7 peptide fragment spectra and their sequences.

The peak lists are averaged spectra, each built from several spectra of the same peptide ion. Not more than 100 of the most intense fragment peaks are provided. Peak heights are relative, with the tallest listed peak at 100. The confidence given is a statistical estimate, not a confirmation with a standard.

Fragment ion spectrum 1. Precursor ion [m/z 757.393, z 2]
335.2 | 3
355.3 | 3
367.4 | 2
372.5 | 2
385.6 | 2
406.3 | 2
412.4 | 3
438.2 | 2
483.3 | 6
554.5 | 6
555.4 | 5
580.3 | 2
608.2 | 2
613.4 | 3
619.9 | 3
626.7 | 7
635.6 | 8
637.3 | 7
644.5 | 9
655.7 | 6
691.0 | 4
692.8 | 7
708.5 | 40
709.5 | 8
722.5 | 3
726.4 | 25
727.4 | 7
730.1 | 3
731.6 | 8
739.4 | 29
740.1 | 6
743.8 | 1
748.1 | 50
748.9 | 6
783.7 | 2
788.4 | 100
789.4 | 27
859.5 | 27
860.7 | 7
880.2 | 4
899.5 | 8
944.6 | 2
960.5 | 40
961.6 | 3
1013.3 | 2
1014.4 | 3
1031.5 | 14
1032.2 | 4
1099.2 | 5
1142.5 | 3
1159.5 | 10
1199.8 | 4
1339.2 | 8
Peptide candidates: {"LIQQATAPENLC(cam)R": "99%"}
Theoretical neutral mass: 1512.7719 Da
Marked peaks: y2 = 335.2 | b3 = 355.3 | b4 = 483.3 | b6-H2O = 637.3 | y11++ = 644.5 | b7-H2O = 708.5 | b7-H2O isotope = 709.5 | b7 = 726.4 | b7 isotope = 727.4 | precursor-H2O++ = 748.1 | y6 = 788.4 | y6 isotope = 789.4 | y7 = 859.5 | y8 = 960.5 | y8 isotope = 961.6 | y9-NH3 = 1014.4 | y9 = 1031.5 | y10-NH3 = 1142.5 | y10 = 1159.5

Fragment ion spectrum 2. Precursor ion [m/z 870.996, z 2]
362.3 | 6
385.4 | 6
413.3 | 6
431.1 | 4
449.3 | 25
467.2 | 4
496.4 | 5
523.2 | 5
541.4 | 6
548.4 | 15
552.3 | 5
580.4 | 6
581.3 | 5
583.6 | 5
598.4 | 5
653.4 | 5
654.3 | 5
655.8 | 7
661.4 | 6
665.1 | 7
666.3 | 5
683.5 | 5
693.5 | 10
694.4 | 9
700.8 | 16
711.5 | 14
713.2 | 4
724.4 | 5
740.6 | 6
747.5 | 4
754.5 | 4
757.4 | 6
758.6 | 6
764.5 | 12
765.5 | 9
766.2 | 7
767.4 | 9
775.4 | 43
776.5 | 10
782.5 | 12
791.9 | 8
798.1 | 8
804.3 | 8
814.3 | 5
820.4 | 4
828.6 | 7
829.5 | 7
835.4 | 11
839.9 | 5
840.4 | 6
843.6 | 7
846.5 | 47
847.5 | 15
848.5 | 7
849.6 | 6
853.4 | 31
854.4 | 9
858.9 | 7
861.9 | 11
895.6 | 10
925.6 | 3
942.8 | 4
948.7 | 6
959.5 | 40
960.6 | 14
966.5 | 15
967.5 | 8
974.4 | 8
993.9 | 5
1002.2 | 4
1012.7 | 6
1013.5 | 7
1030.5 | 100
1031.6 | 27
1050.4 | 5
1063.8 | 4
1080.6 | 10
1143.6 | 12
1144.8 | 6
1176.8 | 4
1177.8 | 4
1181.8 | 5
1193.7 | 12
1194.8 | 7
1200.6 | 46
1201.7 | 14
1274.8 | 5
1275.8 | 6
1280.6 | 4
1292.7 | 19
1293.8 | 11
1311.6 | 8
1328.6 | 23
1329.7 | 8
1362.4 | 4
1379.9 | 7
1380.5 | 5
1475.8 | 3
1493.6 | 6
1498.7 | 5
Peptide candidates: {"LEGIQGIALANIVSNTK": "99%"}
Theoretical neutral mass: 1739.9781 Da
Marked peaks: y3 = 362.3 | b4 = 413.3 | y4-H2O = 431.1 | y4 = 449.3 | b5-H2O = 523.2 | b5 = 541.4 | y5 = 548.4 | b6-H2O = 580.4 | b6 = 598.4 | y6 = 661.4 | a7 = 683.5 | b7-H2O = 693.5 | b7 = 711.5 | y7-H2O = 757.4 | b8-H2O = 764.5 | y7 = 775.4 | y7 isotope = 776.5 | b8 = 782.5 | y8-NH3 = 829.5 | y8 = 846.5 | y8 isotope = 847.5 | precursor-H2O++ = 861.9 | b9 = 895.6 | y9 = 959.5 | y9 isotope = 960.6 | b10 = 966.5 | b10 isotope = 967.5 | y10-NH3 = 1013.5 | y10 = 1030.5 | y10 isotope = 1031.6 | b11 = 1080.6 | y11 = 1143.6 | b12 = 1193.7 | b12 isotope = 1194.8 | y12 = 1200.6 | y12 isotope = 1201.7 | b13-H2O = 1274.8 | b13-NH3 = 1275.8 | b13 = 1292.7 | b13 isotope = 1293.8 | y13-NH3 = 1311.6 | y13 = 1328.6 | y13 isotope = 1329.7 | b14 = 1379.9 | b15-H2O = 1475.8 | y15 = 1498.7

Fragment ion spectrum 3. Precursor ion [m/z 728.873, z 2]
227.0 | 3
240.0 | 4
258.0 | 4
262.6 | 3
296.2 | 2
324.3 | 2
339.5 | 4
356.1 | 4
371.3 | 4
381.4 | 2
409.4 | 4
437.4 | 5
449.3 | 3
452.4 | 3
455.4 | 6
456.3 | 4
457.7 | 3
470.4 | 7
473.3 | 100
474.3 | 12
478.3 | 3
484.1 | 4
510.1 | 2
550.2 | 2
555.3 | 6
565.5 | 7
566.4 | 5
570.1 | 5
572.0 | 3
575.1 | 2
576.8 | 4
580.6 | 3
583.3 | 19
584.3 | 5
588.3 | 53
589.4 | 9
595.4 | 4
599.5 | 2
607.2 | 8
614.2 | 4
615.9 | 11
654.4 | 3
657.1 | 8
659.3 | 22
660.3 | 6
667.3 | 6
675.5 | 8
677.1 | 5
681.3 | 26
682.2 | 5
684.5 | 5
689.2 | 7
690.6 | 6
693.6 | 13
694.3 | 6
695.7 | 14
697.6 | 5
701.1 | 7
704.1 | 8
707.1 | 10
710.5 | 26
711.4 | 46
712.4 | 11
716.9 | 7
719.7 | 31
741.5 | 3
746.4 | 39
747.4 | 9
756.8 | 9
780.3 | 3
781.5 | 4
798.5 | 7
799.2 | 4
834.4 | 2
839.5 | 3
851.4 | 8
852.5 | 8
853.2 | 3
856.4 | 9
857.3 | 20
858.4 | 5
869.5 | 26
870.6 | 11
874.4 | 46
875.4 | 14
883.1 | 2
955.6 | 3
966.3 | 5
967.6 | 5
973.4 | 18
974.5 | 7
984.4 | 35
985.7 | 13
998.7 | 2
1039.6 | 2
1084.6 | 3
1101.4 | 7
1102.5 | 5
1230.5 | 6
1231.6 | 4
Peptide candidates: {"LLEQVQSADPNSR": "99%"}
Theoretical neutral mass: 1455.7318 Da
Marked peaks: y4 = 473.3 | y4 isotope = 474.3 | a5 = 555.3 | b5 = 583.3 | b5 isotope = 584.3 | y5 = 588.3 | y5 isotope = 589.4 | y11++ = 615.9 | y6 = 659.3 | y6 isotope = 660.3 | b6-NH3 = 694.3 | b6 = 711.4 | b6 isotope = 712.4 | precursor-H2O++ = 719.7 | y7 = 746.4 | y7 isotope = 747.4 | b7-NH3 = 781.5 | b7 = 798.5 | b8-H2O = 851.4 | b8-NH3 = 852.5 | y8-H2O = 856.4 | y8-NH3 = 857.3 | y8-NH3 isotope = 858.4 | b8 = 869.5 | b8 isotope = 870.6 | y8 = 874.4 | y8 isotope = 875.4 | y9 = 973.4 | y9 isotope = 974.5 | b9 = 984.4 | y11 = 1230.5 | y11 isotope = 1231.6

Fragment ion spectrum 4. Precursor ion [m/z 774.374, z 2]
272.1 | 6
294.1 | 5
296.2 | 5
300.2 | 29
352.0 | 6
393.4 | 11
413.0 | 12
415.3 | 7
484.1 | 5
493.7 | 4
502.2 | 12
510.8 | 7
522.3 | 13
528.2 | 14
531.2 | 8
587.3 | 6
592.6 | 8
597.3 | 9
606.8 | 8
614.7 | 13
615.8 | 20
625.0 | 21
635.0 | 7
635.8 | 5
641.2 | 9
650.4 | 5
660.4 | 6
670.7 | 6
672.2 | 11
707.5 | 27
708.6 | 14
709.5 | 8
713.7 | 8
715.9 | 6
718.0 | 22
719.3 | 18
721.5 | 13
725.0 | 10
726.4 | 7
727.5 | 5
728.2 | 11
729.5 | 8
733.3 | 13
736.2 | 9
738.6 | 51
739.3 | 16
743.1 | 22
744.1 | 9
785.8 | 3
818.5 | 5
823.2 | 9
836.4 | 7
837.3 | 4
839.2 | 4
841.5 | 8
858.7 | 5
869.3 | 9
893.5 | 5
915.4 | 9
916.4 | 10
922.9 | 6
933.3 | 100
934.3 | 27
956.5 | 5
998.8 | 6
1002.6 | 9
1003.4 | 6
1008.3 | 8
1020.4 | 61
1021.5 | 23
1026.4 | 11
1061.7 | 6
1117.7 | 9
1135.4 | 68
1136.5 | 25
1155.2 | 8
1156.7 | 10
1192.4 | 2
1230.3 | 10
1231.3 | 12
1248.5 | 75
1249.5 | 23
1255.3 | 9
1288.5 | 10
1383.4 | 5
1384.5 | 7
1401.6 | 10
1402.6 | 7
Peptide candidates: {"IWLDSPEGQEVM(ox)K": "99%"}
Theoretical neutral mass: 1546.7337 Da
Marked peaks: a2 = 272.1 | y2 = 294.1 | b2 = 300.2 | y3 = 393.4 | b3 = 413.0 | y9++ = 510.8 | y4 = 522.3 | b4 = 528.2 | a5 = 587.3 | b5-H2O = 597.3 | y11++ = 625.0 | y5 = 650.4 | y6 = 707.5 | y6 isotope = 708.6 | y12++ = 718.0 | b7-H2O = 823.2 | y7 = 836.4 | y7 isotope = 837.3 | b7 = 841.5 | y8-H2O = 915.4 | y8-NH3 = 916.4 | y8 = 933.3 | y8 isotope = 934.3 | b9-H2O = 1008.3 | y9 = 1020.4 | y9 isotope = 1021.5 | b9 = 1026.4 | y10 = 1135.4 | y10 isotope = 1136.5 | y11 = 1248.5 | y11 isotope = 1249.5 | b12-NH3 = 1384.5 | b12 = 1401.6 | b12 isotope = 1402.6

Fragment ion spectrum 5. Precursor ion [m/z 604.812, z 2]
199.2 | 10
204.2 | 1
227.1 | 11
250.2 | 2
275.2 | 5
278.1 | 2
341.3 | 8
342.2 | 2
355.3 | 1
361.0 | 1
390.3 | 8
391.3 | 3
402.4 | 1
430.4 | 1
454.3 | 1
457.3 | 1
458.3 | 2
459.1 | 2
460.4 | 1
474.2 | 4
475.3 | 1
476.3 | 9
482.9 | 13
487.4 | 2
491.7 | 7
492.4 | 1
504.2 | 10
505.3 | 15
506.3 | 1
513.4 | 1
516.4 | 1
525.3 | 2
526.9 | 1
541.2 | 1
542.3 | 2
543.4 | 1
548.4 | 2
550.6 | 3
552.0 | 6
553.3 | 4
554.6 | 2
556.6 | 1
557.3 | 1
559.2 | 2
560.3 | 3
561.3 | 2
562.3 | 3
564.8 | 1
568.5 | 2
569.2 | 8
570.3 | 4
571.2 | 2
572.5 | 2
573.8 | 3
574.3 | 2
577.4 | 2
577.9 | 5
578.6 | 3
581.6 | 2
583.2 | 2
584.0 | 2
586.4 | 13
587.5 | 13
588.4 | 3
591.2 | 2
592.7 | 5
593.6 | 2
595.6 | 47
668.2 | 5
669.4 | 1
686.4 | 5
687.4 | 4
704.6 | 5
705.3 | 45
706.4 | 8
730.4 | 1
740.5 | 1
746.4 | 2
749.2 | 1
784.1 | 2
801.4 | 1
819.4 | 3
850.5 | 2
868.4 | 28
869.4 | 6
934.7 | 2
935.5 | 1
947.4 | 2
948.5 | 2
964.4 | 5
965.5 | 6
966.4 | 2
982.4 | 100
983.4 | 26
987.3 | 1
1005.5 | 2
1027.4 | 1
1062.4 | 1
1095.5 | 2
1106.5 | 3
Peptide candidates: {"LINYTVDDAGK": "99%"}
Theoretical neutral mass: 1207.6085 Da
Marked peaks: a2 = 199.2 | b2 = 227.1 | y3 = 275.2 | b3 = 341.3 | y4 = 390.3 | a4 = 476.3 | y9-H2O++ = 482.9 | y9++ = 491.7 | b4 = 504.2 | y5 = 505.3 | y5 isotope = 506.3 | y6-H2O = 586.4 | precursor-H2O++ = 595.6 | b6-H2O = 686.4 | y7 = 705.3 | y7 isotope = 706.4 | b7 = 819.4 | y8 = 868.4 | y8 isotope = 869.4 | y9-H2O = 964.4 | y9-NH3 = 965.5 | y9-NH3 isotope = 966.4 | y9 = 982.4 | y9 isotope = 983.4 | b9 = 1005.5

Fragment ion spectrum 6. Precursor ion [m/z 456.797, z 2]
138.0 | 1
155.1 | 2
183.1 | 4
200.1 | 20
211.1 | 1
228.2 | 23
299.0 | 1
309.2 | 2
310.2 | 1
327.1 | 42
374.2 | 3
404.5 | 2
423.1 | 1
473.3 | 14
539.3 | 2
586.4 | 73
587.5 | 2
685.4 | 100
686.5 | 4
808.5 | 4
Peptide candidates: {"NLVIVNLK": "99%"}
Theoretical neutral mass: 911.5804 Da
Marked peaks: a2 = 200.1 | b2-NH3 = 211.1 | b2 = 228.2 | b3-H2O = 309.2 | b3 = 327.1 | y3 = 374.2 | y4 = 473.3 | b5 = 539.3 | y5 = 586.4 | y5 isotope = 587.5 | y6 = 685.4 | y6 isotope = 686.5

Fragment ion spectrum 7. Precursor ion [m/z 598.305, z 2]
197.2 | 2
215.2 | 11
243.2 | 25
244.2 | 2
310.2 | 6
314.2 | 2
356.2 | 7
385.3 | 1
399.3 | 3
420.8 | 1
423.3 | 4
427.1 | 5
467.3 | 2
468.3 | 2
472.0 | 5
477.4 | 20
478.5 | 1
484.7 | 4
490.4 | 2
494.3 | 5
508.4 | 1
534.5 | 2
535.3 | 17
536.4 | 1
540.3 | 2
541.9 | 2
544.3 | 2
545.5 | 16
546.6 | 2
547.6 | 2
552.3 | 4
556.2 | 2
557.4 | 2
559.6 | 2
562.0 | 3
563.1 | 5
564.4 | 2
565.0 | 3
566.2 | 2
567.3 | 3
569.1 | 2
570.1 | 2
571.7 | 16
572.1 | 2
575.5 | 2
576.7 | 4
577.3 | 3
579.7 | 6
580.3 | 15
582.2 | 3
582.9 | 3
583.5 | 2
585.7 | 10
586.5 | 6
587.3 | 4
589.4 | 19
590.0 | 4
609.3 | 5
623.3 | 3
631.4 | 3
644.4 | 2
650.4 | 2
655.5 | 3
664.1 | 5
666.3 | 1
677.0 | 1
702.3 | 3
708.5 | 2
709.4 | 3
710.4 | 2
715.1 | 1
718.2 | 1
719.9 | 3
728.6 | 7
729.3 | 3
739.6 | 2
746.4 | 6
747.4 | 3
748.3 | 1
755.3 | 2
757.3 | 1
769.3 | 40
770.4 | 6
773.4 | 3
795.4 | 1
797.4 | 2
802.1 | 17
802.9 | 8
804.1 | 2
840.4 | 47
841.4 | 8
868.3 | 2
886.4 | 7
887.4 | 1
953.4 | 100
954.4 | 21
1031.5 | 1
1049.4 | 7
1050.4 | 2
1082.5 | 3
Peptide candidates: {"LELAC(cam)DALYK": "99%"}
Theoretical neutral mass: 1194.5955 Da
Marked peaks: a2 = 215.2 | b2 = 243.2 | y2 = 310.2 | b3 = 356.2 | a4 = 399.3 | y3 = 423.3 | y8++ = 477.4 | y4 = 494.3 | b5 = 587.3 | precursor-H2O++ = 589.4 | y5 = 609.3 | b6 = 702.3 | y6 = 769.3 | y6 isotope = 770.4 | b7 = 773.4 | y7 = 840.4 | y7 isotope = 841.4 | b8 = 886.4 | b8 isotope = 887.4 | y8 = 953.4 | y8 isotope = 954.4 | b9 = 1049.4 | b9 isotope = 1050.4 | y9 = 1082.5

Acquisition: This one is from Schizosaccharomyces pombe. Ion dissociation was performed by CID. The fragment scans are low resolution (about ±0.5 m/z).